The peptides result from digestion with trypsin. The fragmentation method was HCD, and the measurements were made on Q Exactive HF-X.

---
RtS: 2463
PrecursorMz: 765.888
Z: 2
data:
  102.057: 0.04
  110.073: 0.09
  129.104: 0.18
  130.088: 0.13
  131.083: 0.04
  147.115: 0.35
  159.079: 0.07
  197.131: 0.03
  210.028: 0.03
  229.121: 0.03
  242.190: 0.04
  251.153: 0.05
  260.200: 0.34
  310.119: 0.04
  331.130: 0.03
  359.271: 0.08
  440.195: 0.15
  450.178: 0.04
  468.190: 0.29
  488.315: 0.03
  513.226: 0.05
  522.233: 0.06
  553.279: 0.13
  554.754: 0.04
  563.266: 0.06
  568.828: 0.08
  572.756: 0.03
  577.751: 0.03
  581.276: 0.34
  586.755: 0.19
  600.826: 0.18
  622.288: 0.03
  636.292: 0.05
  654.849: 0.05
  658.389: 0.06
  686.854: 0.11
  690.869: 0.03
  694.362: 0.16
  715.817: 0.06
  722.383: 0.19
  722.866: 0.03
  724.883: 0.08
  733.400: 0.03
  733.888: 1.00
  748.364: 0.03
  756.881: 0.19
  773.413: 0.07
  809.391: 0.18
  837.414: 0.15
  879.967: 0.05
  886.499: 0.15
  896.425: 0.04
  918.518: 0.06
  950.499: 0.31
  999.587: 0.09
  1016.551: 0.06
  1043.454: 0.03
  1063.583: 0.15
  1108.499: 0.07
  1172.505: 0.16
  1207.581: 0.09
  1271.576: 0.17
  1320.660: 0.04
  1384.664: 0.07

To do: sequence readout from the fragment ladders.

The precursor appears at m/z 765.888 with charge 2+; its neutral mass is 1529.761 Da.

y ladder from the C-terminus, baseline water + proton = 19.018:
y1 147.115: +128.097 = K
y2 260.200: +113.085 = L/I
y3 359.271: +99.071 = V
y4 488.315: +129.044 = E
y6 722.383: +234.068 = a gap, perhaps M(+15.99) + S
y7 837.414: +115.031 = D
y8 950.499: +113.085 = L/I
y9 1063.583: +113.084 = L/I
Difference between MH+ and the last y ion: 467.19 = residues left unassigned

Start at 1.007 (a proton) and follow the b series from the N-terminus:
b2 159.079: +158.072 = a gap, perhaps A + S, or G + T
b4 331.130: +172.051 = a gap, perhaps D + G
b5 468.190: +137.060 = H
b6 581.276: +113.086 = L/I
b7 694.362: +113.086 = L/I
b8 809.391: +115.029 = D
b9 896.425: +87.034 = S
b10 1043.454: +147.029 = M(+15.99)
b11 1172.505: +129.051 = E
b12 1271.576: +99.071 = V
b13 1384.664: +113.088 = L/I
Step from the final b ion to the whole peptide (MH+ - H2O): 128.09 = K

Reading, N- to C-terminus: [158.072][172.051]HLLDSM(ox)EVLK (unresolved stretches are given as masses). Any L could be I.

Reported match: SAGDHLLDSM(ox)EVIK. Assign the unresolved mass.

- SA: calculated 158.069, observed 158.072
- GD: calculated 172.048, observed 172.051
Its calculated mass is 1529.740 Da, and the precursor gives 1529.761.

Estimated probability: 99%
Annotation:
| m/z | ion |
|---|---|
| 147.115 | y1 |
| 260.200 | y2 |
| 359.271 | y3 |
| 488.315 | y4 |
| 722.383 | y6 |
| 837.414 | y7 |
| 950.499 | y8 |
| 1063.583 | y9 |
| 600.826 | y10^2 |
| 686.854 | y12^2 |
| 159.079 | b2 |
| 331.130 | b4 |
| 468.190 | b5 |
| 581.276 | b6 |
| 694.362 | b7 |
| 809.391 | b8 |
| 896.425 | b9 |
| 1043.454 | b10 |
| 522.233 | b10^2 |
| 1172.505 | b11 |
| 586.755 | b11^2 |
| 1271.576 | b12 |
| 636.292 | b12^2 |
| 1384.664 | b13 |
| 129.104 | y1-H2O |
| 130.088 | y1-NH3 |
| 242.190 | y2-H2O |
| 658.389 | y6-CH4SO |
| 773.413 | y7-CH4SO |
| 886.499 | y8-CH4SO |
| 999.587 | y9-CH4SO |
| 568.828 | y10-CH4SO^2 |
| 654.849 | y12-CH4SO^2 |
| 450.178 | b5-H2O |
| 563.266 | b6-H2O |
| 513.226 | b10-H2O^2 |
| 1108.499 | b11-CH4SO |
| 577.751 | b11-H2O^2 |
| 1207.581 | b12-CH4SO |
| 1320.660 | b13-CH4SO |
| 131.083 | a2 |
| 440.195 | a5 |
| 553.279 | a6 |
| 733.888 | prec-CH4SO^2 |
| 756.881 | prec-H2O^2 |
| 229.121 | internal LD |
| 251.153 | internal HL |
| 310.119 | internal GDH |
| 102.057 | imm(E) |
| 110.073 | imm(H) |